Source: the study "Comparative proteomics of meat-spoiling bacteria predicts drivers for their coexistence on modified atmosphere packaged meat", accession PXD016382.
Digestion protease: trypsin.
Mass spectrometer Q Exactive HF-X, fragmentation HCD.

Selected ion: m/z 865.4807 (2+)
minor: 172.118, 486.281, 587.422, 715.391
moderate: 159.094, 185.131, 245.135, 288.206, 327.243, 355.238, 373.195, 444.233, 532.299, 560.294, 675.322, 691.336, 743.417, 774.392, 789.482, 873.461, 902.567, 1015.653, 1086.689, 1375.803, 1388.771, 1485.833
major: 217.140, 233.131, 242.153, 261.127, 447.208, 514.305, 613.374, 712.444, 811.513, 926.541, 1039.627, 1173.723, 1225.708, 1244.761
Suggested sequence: MLPYWLDVVVPELR (confident)
Modifications: none
Chemical formula: C83H128N18O20S
Theoretical neutral mass: 1728.9273 Da
Explained intensity: 67%
Taxon: Leuconostoc gelidum
Matched peaks: {"y8": 926.541, "y4": 514.305, "y9": 1039.627, "int. PY": 261.127, "y6": 712.444, "int. PYW": 447.208, "int. PY-CO": 233.131, "y10": 1225.708, "y5": 613.374, "a2": 217.140, "y7": 811.513, "int. PYWLD": 675.322, "y12^2": 743.417, "y12": 1485.833, "int. LPYW": 560.294, "y2": 288.206, "b2": 245.135, "int. PYWLDV": 774.392, "y11": 1388.771, "imm. W": 159.094, "b5": 691.336}
Apparently also in the isolation window: IAGLMASAIISDTLLLK (2+, m/z 865.52): b2 185.131, b3 242.153, b4 355.238, b5 486.281, y5 587.422, b8 715.391, y7 789.482, y8 902.567, y9 1015.653, y10 1086.689, y11 1173.723, y12 1244.761, y13 1375.803